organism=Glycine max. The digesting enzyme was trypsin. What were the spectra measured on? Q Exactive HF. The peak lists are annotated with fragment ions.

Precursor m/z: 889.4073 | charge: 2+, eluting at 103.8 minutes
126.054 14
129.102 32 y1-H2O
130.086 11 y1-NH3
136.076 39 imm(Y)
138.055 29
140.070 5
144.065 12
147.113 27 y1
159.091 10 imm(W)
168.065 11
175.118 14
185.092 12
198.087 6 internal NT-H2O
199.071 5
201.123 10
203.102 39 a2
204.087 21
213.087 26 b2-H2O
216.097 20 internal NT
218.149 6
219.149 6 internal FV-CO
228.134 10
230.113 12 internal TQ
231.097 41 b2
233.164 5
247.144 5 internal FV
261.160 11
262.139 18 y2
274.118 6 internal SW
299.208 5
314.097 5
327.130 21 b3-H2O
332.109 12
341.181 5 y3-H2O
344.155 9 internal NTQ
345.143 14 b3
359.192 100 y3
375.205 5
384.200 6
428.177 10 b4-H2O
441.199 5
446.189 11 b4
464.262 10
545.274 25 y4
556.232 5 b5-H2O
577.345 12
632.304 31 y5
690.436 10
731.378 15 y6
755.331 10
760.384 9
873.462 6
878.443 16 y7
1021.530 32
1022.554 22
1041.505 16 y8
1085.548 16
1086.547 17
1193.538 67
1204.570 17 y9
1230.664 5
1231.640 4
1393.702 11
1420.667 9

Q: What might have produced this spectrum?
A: TENTQYYFVSWPDK, probability 99%